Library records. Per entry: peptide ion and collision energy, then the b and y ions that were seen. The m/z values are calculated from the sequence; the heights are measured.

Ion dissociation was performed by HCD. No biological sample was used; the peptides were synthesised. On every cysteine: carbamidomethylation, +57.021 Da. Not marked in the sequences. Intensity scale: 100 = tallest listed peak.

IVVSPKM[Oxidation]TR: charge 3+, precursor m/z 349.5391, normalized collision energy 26
(175.119,21.8) "y1"
(213.160,17.6) "b2"
(324.679,100.0) "y5²⁺"
(368.195,79.3) "y6²⁺"
(386.225,6.1) "b7²⁺"
(417.729,82.9) "y7²⁺"
(423.202,7.3) "y3"
(467.263,95.6) "y8²⁺"
(551.297,7.8) "y4"
(648.350,45.9) "y5"
(735.382,38.3) "y6"

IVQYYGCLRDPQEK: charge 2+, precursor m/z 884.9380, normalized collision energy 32
(147.113,7.8) "y1"
(213.160,25.5) "b2"
(276.155,16.5) "y2"
(341.218,53.8) "b3"
(404.214,3.1) "y3"
(501.267,100.0) "y4"
(504.282,9.7) "b4"
(551.769,1.6) "y9²⁺"
(616.294,3.9) "y5"
(633.301,5.4) "y10²⁺"
(667.345,1.7) "b5"
(714.832,11.3) "y11²⁺"
(724.366,0.9) "b6"
(747.364,0.8) "b12²⁺"
(772.395,9.9) "y6"
(778.862,29.7) "y12²⁺"
(828.396,15.8) "y13²⁺"
(1045.510,8.9) "y8"
(1102.531,50.6) "y9"
(1153.582,7.6) "b9"
(1265.594,52.5) "y10"
(1268.609,72.1) "b10"
(1365.662,1.1) "b11"
(1428.658,46.2) "y11"
(1493.721,4.4) "b12"
(1556.716,17.4) "y12"
(1622.763,4.2) "b13"
(1655.785,1.3) "y13"

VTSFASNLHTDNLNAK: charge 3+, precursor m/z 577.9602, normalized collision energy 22
(147.113,0.4) "y1"
(201.123,18.0) "b2"
(218.150,0.3) "y2"
(288.155,0.2) "b3"
(332.193,0.3) "y3"
(435.224,0.3) "b4"
(456.730,0.4) "y8²⁺"
(479.243,0.2) "b9²⁺"
(506.261,1.0) "b5"
(513.272,0.4) "y9²⁺"
(559.320,0.5) "y5"
(570.294,1.2) "y10²⁺"
(613.810,8.0) "y11²⁺"
(649.328,17.0) "y12²⁺"
(674.347,0.5) "y6"
(722.863,14.7) "y13²⁺"
(757.865,5.2) "b14²⁺"
(766.379,100.0) "y14²⁺"
(775.394,1.3) "y7"
(816.902,26.0) "y15²⁺"
(912.453,1.2) "y8"
(1025.537,0.2) "y9"

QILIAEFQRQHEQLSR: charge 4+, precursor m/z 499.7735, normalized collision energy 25
(175.119,0.7) "y1"
(242.150,3.8) "b2"
(262.151,0.8) "y2"
(375.235,2.0) "y3"
(443.565,5.8) "y10³⁺"
(486.580,10.9) "y11³⁺"
(503.294,4.7) "y4"
(510.259,100.0) "y12³⁺"
(527.281,0.6) "y8²⁺"
(547.953,57.7) "y13³⁺"
(585.648,61.0) "y14³⁺"
(591.310,2.0) "y9²⁺"
(623.343,2.7) "y15³⁺"
(632.336,2.8) "y5"
(664.845,7.7) "y10²⁺"
(729.366,6.2) "y11²⁺"
(764.884,18.9) "y12²⁺"
(821.426,1.8) "y13²⁺"

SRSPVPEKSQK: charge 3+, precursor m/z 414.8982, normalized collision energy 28
(147.113,22.6) "y1"
(166.090,2.0) "b3²⁺"
(214.616,13.6) "b4²⁺"
(244.140,3.9) "b2"
(264.150,3.2) "b5²⁺"
(275.171,2.6) "y2"
(331.172,37.7) "b3"
(358.701,53.8) "y6²⁺"
(362.203,12.0) "y3"
(428.225,6.3) "b4"
(490.298,15.5) "y4"
(527.294,62.5) "b5"
(619.341,15.2) "y5"
(716.394,100.0) "y6"
(753.389,4.7) "b7"

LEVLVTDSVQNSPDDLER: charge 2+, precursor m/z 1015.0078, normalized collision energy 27
(175.119,12.7) "y1"
(243.134,47.3) "b2"
(304.162,8.7) "y2"
(342.202,91.7) "b3"
(417.246,13.0) "y3"
(455.286,53.4) "b4"
(532.273,11.9) "y4"
(554.355,23.8) "b5"
(647.299,2.9) "y5"
(655.403,4.2) "b6"
(738.334,3.2) "y13²⁺"
(744.352,53.8) "y6"
(770.429,6.5) "b7"
(831.384,36.4) "y7"
(844.410,5.8) "y15²⁺"
(857.461,7.4) "b8"
(893.945,2.7) "y16²⁺"
(945.427,42.8) "y8"
(956.530,4.3) "b9"
(1073.486,49.1) "y9"
(1172.554,19.8) "y10"
(1198.631,4.4) "b11"
(1259.586,34.5) "y11"
(1285.663,5.2) "b12"
(1374.613,37.9) "y12"
(1475.661,100.0) "y13"
(1574.729,32.1) "y14"
(1687.813,8.8) "y15"
(1786.882,2.5) "y16"

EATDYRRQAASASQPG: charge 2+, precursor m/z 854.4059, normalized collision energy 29
(173.092,26.9) "y2"
(201.087,1.3) "b2"
(510.746,2.3) "b8²⁺"
(564.797,1.6) "y11²⁺"
(625.300,2.4) "b11²⁺"
(646.329,100.0) "y12²⁺"
(660.818,2.5) "b12²⁺"
(703.842,5.2) "y13²⁺"
(704.334,10.2) "b13²⁺"
(736.326,1.4) "b6"
(754.366,18.1) "y14²⁺"
(768.363,28.6) "b14²⁺"
(789.885,25.1) "y15²⁺"
(816.890,3.7) "b15²⁺"
(972.486,2.2) "y10"

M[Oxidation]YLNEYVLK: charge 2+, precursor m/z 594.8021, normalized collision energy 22
(147.113,29.2) "y1"
(260.197,33.4) "y2"
(311.106,67.6) "b2"
(359.265,12.7) "y3"
(424.190,63.2) "b3"
(439.753,3.4) "y7²⁺"
(521.284,1.8) "y8²⁺"
(522.329,18.8) "y4"
(538.233,6.9) "b4"
(651.371,17.6) "y5"
(667.276,8.7) "b5"
(765.414,91.4) "y6"
(830.339,4.5) "b6"
(878.498,100.0) "y7"
(929.407,9.6) "b7"
(1041.562,17.0) "y8"
(1042.491,7.5) "b8"

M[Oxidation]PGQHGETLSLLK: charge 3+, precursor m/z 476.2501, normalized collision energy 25
(147.113,38.3) "y1"
(187.144,6.6) "y3²⁺"
(230.660,3.5) "y4²⁺"
(245.095,9.8) "b2"
(260.197,13.5) "y2"
(284.121,10.8) "b5²⁺"
(312.632,7.3) "b6²⁺"
(337.726,4.8) "y6²⁺"
(373.281,6.4) "y3"
(377.153,9.6) "b7²⁺"
(460.313,39.1) "y4"
(499.287,10.2) "y9²⁺"
(527.735,11.6) "b10²⁺"
(573.397,13.0) "y5"
(591.828,56.1) "y11²⁺"
(640.354,100.0) "y12²⁺"
(674.445,15.4) "y6"
(860.509,14.4) "y8"

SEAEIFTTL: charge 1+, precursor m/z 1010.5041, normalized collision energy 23
(217.082,2.9) "b2"
(233.150,7.5) "y2"
(288.119,7.6) "b3"
(334.197,6.4) "y3"
(417.162,69.3) "b4"
(481.266,37.3) "y4"
(530.246,100.0) "b5"
(594.350,20.7) "y5"
(677.314,93.7) "b6"
(723.392,4.4) "y6"
(778.362,89.2) "b7"
(794.429,6.5) "y7"
(879.409,51.9) "b8"

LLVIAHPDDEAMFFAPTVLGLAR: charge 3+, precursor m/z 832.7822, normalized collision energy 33
(175.119,5.8) "y1"
(227.175,8.2) "b2"
(246.156,2.2) "y2"
(326.244,2.9) "b3"
(413.761,22.0) "y8²⁺"
(416.262,16.1) "y4"
(449.279,3.3) "y9²⁺"
(529.346,14.7) "y5"
(552.290,3.0) "b10²⁺"
(587.809,6.7) "b11²⁺"
(628.414,9.8) "y6"
(647.424,10.2) "b6"
(653.329,2.0) "b12²⁺"
(726.863,1.8) "b13²⁺"
(729.462,10.9) "y7"
(826.515,100.0) "y8"
(897.552,28.2) "y9"
(974.531,2.6) "b9"
(1044.620,22.6) "y10"
(1103.573,5.5) "b10"
(1174.610,28.4) "b11"
(1191.688,7.1) "y11"
(1305.651,29.2) "b12"
(1452.719,13.8) "b13"
(1599.788,3.2) "b14"
(1670.825,2.7) "b15"

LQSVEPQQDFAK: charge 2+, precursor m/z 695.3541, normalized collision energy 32
(147.113,4.3) "y1"
(218.150,4.1) "y2"
(242.150,56.3) "b2"
(329.182,17.9) "b3"
(365.218,10.2) "y3"
(417.211,9.1) "y7²⁺"
(428.250,1.7) "b4"
(480.245,9.7) "y4"
(557.293,1.7) "b5"
(608.304,10.7) "y5"
(638.812,0.5) "y11²⁺"
(736.362,3.5) "y6"
(833.415,100.0) "y7"
(962.458,25.7) "y8"
(1061.526,13.4) "y9"
(1148.558,63.6) "y10"
(1276.617,0.3) "y11"

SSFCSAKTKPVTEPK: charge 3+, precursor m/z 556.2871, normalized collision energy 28
(147.113,17.9) "y1"
(175.071,37.6) "b2"
(244.166,97.1) "y2"
(335.692,46.8) "y6²⁺"
(474.256,8.9) "y4"
(499.242,20.8) "b9²⁺"
(547.769,30.2) "b10²⁺"
(549.830,7.8) "y10²⁺"
(593.346,47.7) "y11²⁺"
(670.377,81.6) "y6"
(673.361,87.5) "y12²⁺"
(712.348,47.6) "b13²⁺"
(746.895,100.0) "y13²⁺"
(790.411,19.3) "y14²⁺"
(869.382,11.1) "b8"
(997.477,10.9) "b9"